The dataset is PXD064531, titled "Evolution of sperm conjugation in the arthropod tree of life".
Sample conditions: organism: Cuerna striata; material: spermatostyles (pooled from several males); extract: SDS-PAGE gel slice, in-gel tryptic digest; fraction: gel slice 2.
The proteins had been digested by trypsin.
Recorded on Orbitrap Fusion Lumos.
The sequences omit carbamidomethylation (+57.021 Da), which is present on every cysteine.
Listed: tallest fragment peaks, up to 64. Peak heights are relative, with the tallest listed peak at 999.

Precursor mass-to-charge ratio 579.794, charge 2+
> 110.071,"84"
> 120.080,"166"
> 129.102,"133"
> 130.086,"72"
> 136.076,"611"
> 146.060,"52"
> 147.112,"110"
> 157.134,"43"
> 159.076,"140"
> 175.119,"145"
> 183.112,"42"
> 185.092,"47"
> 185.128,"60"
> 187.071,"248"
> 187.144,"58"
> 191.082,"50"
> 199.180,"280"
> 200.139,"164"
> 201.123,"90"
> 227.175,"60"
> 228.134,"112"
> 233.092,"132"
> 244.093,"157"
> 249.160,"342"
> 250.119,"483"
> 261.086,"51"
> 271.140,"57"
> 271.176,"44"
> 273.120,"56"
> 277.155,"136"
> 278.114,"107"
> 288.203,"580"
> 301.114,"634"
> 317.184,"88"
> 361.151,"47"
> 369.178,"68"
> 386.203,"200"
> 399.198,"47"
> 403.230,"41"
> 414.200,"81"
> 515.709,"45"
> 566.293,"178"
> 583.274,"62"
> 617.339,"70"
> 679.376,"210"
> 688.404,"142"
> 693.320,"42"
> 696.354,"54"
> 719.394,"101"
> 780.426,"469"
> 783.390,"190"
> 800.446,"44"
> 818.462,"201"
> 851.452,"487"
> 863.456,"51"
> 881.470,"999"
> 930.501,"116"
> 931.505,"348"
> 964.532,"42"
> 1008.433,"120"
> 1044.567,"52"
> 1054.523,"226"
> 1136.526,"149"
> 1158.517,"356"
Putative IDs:
1) NYTTLYDLR: 99%
Elemental formula: C52H79N13O17
Calculated mass: 1157.5717 Da
Explained intensity: 39%
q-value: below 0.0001
Neutral mass: 1157.573 Da
Residues the ladder does not order: N1-Y2
Peak assignments: [(175.119, "y1 +R"), (288.203, "y2 +L"), (403.230, "y3 +D"), (566.293, "y4 +Y"), (679.376, "y5 +L"), (780.426, "y6 +T"), (881.470, "y7 +T"), (278.114, "b2 +NY"), (271.176, "y2-NH3"), (386.203, "y3-NH3"), (863.456, "y7-H2O"), (261.086, "b2-NH3"), (361.151, "b3-H2O"), (250.119, "a2"), (136.076, "immonium Y")]